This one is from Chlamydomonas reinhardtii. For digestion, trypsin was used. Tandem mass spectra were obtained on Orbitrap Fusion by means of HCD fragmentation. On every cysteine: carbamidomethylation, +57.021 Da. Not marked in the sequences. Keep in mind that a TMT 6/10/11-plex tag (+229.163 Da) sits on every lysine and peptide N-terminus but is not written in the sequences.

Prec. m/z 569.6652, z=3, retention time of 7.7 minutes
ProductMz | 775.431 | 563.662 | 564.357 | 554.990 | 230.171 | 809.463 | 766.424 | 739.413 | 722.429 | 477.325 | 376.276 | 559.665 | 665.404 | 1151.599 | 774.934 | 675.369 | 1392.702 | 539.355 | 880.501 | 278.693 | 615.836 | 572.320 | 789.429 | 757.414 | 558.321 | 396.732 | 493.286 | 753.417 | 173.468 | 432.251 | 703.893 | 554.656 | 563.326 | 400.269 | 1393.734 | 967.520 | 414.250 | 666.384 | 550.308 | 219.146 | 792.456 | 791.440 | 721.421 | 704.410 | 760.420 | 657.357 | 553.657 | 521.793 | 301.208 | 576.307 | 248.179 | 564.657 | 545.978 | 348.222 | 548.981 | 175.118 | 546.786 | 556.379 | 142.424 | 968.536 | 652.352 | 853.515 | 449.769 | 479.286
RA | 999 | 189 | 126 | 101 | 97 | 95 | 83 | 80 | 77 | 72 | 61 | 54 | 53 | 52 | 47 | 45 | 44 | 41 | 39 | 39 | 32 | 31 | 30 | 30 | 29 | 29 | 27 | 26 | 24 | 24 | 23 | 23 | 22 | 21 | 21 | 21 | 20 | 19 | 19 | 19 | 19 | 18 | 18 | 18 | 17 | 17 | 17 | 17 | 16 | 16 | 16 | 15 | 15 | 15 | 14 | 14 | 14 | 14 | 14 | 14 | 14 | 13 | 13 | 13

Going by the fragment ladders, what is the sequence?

Taking the precursor at m/z 569.6652 with its charge of 3+, we get a neutral mass of 1705.974 Da.

Starting from water plus a proton (19.018), the y series reads from the C-terminus:
y1 376.276: +357.258 = K(+229.16)
y2 477.325: +101.049 = T
y3 564.357: +87.032 = S
y4 665.404: +101.047 = T
y5 722.429: +57.025 = G
y6 809.463: +87.034 = S
y7 880.501: +71.038 = A
y8 967.520: +87.019 = S
y10 1151.599: +184.079 = a gap that may be P + S (this step gives no order)
Last y ion to whole peptide (MH+): 555.38 = a stretch that the mass alone does not identify

Series: b; read from: N-terminus; start: a proton (1.007):
b1 301.208: +300.201 = A with the terminal +229.16
b2 400.269: +99.061 = V
b3 556.379: +156.110 = R

From these steps alone: AVR[184.079]SASGTSTK.

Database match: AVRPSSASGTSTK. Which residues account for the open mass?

184.079 = PS (calculated 184.085)
The peptide's calculated mass is 1705.973 Da.

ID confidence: almost certain
Annotation: 230.171 (tag ion); 278.693 (b3^2); 301.208 (b1); 376.276 (y1); 400.269 (b2); 414.250 (b6^2); 449.769 (b7^2); 477.325 (y2); 493.286 (b8^2); 521.793 (b9^2); 539.355 (b3-NH3); 556.379 (b3); 563.662 (p-H2O^3); 564.357 (y3); 572.320 (b10^2); 576.307 (y10^2); 615.836 (b11^2); 657.357 (b12-H2O^2); 665.404 (y4); 703.893 (y12^2); 704.410 (y5-H2O); 722.429 (y5); 791.440 (y6-H2O); 809.463 (y6); 880.501 (y7); 967.520 (y8); 968.536 (b8-NH3); 1151.599 (y10)